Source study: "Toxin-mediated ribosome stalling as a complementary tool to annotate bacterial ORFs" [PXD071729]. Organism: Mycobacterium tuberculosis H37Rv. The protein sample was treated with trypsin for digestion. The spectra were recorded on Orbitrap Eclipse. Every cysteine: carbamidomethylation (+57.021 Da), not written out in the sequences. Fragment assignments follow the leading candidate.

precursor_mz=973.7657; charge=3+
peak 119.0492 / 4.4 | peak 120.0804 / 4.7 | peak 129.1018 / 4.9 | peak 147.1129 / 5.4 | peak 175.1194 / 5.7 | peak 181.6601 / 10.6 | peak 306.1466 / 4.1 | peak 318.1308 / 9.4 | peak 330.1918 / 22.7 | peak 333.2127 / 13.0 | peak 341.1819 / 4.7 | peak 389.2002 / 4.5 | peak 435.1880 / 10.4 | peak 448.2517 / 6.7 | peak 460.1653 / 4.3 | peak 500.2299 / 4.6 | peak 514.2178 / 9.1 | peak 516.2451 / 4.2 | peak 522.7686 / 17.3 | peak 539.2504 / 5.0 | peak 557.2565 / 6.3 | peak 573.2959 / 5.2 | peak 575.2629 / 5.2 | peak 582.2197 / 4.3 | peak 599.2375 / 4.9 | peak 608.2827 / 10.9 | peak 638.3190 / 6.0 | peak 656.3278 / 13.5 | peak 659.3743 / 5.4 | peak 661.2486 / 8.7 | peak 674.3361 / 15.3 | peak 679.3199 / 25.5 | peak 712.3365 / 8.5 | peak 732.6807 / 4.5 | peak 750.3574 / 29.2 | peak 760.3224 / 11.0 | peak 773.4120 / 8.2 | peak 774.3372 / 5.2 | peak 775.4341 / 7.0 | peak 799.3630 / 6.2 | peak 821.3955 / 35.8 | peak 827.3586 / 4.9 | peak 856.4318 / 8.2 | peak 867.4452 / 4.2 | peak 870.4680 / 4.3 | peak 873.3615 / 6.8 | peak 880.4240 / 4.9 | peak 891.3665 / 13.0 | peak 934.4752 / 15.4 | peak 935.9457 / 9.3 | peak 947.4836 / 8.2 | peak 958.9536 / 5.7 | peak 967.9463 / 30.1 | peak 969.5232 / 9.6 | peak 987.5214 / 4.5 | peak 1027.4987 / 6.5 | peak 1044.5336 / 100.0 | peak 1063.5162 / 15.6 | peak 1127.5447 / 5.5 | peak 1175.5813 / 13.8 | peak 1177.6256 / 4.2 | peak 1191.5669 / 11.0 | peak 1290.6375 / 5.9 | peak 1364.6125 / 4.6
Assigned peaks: {"175.1194": "y1", "448.2517": "y4", "608.2827": "y5", "679.3199": "y6", "750.3574": "y7", "821.3955": "y8", "934.4752": "y9", "1063.5162": "y10", "1364.6125": "y13", "306.1466": "b3", "435.1880": "b4", "516.2451": "b5-H2O", "120.0804": "F immonium"}
Possible peptides:
1. SAFEVSCEVM[Oxidation]VATGADDAELAAACTATR [high]
Chemical formula: C118H191N33O47S3
Monoisotopic mass: 2918.2732 Da
Precursor mass error: +0.7 ppm
Intensity explained: 25%
Bond coverage: 11 of 27
Protein: Uncharacterized protein Rv1360 (Rv1360, P9WM03)
Location: 216-243
Another precursor seems to contribute: TTDVTGVVTLPEGTEMVM[Oxidation]PGDNTNISVK/3 at m/z 974.47, with y1 147.1129, b3 318.1308, y3 333.2127, b7 674.3361, y7 775.4341, y9 947.4836, y10 1044.5336, y11 1191.5669, y12 1290.6375